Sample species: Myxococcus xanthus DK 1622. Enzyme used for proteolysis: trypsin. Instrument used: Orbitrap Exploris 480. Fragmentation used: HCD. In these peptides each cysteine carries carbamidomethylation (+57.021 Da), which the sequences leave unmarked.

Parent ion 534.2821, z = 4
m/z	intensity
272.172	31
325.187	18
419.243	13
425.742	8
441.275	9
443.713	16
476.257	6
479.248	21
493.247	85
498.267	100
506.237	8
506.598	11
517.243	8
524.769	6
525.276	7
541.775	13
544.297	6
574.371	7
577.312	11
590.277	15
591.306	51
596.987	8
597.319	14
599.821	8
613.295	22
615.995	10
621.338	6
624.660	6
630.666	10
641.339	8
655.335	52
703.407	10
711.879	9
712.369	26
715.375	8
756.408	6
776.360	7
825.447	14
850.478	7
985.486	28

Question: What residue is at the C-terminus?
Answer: Arginine [R].

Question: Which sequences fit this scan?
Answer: TRYAEHAGVPVQIVDPEPR
Chance of being right: 0.99

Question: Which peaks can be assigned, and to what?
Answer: 498.267 y4, 493.247 b9^2+, 655.335 b12^2+, 591.306 b11^2+, 272.172 y2, 985.486 b9, 712.369 y6, 613.295 y5, 325.187 int PVQ, 443.713 b8^2+, 825.447 y7, 541.775 b10^2+, 711.879 b13^2+

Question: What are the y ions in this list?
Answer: y2, y4, y5, y6 and y7.